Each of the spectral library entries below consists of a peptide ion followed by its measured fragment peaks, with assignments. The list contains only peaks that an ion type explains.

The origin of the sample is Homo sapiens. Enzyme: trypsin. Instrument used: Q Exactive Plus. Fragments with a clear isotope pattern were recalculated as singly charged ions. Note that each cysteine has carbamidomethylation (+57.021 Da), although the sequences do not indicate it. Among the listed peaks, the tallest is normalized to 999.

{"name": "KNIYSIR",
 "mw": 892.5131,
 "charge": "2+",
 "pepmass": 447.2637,
 "ms2": [[101.11, 35, "a1"], [158.09, 12, "y1-NH3"], [175.12, 74, "y1"], [200.14, 19, "int NI-CO"], [226.12, 100, "b2-NH3"], [228.13, 17, "int NI"], [243.15, 45, "b2"], [288.20, 14, "y2"], [328.23, 16, "a3"], [338.22, 19, "b3-H2O"], [339.20, 25, "b3-NH3"], [356.23, 44, "b3"], [358.21, 12, "y3-NH3"], [375.23, 96, "y3"], [438.26, 12, "precursor-H2O^2"], [538.30, 317, "y4"], [651.38, 378, "y5"], [748.40, 42, "y6-NH3"], [765.42, 883, "y6"], [893.52, 999, "precursor"]]}
Confidence: firm

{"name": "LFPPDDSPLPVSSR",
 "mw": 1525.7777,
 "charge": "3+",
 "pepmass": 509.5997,
 "ms2": [[120.08, 82, "immonium F"], [175.12, 57, "y1"], [233.16, 134, "a2"], [261.16, 67, "b2"], [262.15, 66, "y2"], [349.18, 73, "y3"], [425.17, 46, "int PPDD"], [448.25, 60, "y4"], [512.20, 147, "int PPDDS"], [545.30, 999, "y5"], [754.34, 53, "b7-H2O"], [755.45, 26, "y7"], [772.35, 121, "b7"], [1169.57, 33, "y11"], [1266.63, 249, "y12"]]}
Confidence: firm